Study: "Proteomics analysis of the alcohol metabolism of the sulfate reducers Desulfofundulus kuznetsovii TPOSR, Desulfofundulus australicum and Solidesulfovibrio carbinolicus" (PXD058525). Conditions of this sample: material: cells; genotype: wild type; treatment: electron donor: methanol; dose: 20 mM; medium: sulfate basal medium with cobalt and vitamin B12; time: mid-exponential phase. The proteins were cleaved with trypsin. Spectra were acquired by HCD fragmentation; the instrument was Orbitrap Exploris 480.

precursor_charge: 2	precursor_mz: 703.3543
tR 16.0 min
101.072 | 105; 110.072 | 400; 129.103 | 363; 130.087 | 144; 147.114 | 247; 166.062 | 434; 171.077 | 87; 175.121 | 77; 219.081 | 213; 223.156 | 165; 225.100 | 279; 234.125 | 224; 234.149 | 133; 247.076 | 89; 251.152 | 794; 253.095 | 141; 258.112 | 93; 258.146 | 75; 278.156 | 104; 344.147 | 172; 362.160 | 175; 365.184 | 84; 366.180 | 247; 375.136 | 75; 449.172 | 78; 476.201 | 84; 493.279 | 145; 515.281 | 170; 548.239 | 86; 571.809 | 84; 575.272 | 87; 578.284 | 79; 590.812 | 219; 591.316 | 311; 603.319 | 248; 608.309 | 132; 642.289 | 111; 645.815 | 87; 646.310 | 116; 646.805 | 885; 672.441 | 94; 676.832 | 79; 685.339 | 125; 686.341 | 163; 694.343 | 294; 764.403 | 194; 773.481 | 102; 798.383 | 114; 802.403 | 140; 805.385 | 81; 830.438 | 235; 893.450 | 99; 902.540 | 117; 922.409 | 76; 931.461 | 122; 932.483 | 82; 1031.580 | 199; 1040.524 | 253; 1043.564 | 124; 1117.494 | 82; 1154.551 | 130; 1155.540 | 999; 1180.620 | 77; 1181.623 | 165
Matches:
1. DMQEETGVKLQK	90%
Molecular formula: C58H100N16O22S; Calculated mass: 1404.6919 Da; Mass error: +1.5 ppm; Intensity explained: 15%; Bond coverage: 5 of 11; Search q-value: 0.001; Observed mass: 1404.694 Da
Fragment ions: {"101.07": "immonium Q", "129.10": "y1-H2O", "130.09": "y1-NH3", "147.11": "y1", "219.08": "a2", "247.08": "b2", "258.15": "y2-NH3", "375.14": "b3", "571.81": "y10-NH3++", "672.44": "y6", "902.54": "y8", "1031.58": "y9"}
Probably co-isolated: SHHNVGGLPEVMK, 2+, precursor 702.86. Ions: b2 225.10, y2 278.16, b3 362.16, b4 476.20, b5 575.27, y5 603.32, b8 802.40, y10 1043.56, y11 1180.62